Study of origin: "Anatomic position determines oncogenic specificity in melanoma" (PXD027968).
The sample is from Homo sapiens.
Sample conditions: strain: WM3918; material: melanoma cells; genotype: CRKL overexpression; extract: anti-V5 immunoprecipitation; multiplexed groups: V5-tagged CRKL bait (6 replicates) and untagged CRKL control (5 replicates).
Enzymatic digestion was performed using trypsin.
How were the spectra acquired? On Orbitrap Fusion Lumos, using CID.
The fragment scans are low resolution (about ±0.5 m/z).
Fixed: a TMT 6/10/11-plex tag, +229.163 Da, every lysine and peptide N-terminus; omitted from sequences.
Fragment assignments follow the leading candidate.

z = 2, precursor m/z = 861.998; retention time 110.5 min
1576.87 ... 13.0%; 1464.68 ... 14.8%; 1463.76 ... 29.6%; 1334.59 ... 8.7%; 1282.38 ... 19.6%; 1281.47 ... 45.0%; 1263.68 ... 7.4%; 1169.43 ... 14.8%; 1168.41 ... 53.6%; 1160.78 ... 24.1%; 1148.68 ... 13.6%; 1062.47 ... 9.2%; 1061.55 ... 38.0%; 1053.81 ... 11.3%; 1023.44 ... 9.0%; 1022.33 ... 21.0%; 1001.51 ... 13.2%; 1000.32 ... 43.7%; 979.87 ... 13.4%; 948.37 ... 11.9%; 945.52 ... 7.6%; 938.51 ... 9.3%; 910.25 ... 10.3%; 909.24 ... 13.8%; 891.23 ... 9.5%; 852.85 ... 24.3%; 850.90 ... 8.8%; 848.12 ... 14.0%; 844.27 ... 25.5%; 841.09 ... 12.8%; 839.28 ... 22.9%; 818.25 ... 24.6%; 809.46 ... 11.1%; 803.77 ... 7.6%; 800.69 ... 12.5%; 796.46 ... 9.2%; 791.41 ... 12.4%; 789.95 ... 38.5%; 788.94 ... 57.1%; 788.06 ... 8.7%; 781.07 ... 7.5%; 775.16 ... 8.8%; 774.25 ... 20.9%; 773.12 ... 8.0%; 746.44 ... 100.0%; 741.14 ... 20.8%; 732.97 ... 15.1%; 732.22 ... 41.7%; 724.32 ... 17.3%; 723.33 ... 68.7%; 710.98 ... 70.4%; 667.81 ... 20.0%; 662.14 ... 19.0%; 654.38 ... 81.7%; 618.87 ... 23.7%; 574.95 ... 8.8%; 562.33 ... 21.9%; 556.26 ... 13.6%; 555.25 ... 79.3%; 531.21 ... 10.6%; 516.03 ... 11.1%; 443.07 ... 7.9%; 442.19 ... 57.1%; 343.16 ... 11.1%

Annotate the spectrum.
662.14 = y6, 1000.32 = y9 +PQI, 1168.41 = y11 +PA, 1281.47 = y12 +L, 343.16 = b1 +L, 442.19 = b2 +V, 555.25 = b3 +L, 723.33 = b5 +PA, 948.37 = b7 +PQ, 1061.55 = b8 +I, 1148.68 = b9 +S, 1263.68 = b10 +D, 1334.59 = b11 +A, 1463.76 = b12 +E, 1576.87 = b13 +L, 852.85 = precursor-H2O++, 556.26 = b3 iso1, 724.32 = b5 iso1, 1001.51 = y9 iso1, 1062.47 = b8 iso1, 1169.43 = y11 iso1, 1282.38 = y12 iso1, 1464.68 = b12 iso1

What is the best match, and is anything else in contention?
LVLPAPQISDAELQ
How sure: very strong